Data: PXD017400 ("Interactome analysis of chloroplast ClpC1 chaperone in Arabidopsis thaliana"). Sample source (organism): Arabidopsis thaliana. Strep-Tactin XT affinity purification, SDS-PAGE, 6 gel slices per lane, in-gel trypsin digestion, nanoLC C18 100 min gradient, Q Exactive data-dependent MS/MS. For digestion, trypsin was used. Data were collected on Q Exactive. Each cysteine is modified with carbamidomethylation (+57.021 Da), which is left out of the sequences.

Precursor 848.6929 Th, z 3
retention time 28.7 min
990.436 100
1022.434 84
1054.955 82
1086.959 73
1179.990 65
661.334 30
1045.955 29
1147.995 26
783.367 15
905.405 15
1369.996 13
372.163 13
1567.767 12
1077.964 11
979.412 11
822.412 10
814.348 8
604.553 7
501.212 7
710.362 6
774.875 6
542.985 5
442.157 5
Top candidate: NAWESM(ox)DEEDERVDEYGLGQR (highly likely)
Theoretical neutral mass: 2543.0507 Da
Mass error: +2.4 ppm
Cleavages seen: 7 of 20
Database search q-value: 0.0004
Taxon: Arabidopsis thaliana
Measured neutral mass: 2543.057 Da
Stretches of unproven order: N1-A2, S5-M6, D7-E8, E9-D10, E11-D14, E15-R21
Assigned peaks:
m/z 372.163: b3
m/z 501.212: b4
m/z 661.334: y11 2+
m/z 783.367: y13 2+
m/z 822.412: y7
m/z 905.405: y15 2+
m/z 990.436: y17-CH4SO 2+
m/z 1022.434: y17 2+
m/z 1054.955: y18-CH4SO 2+
m/z 1077.964: y18-H2O 2+
m/z 1086.959: y18 2+
m/z 1147.995: y19-CH4SO 2+
m/z 1179.990: y19 2+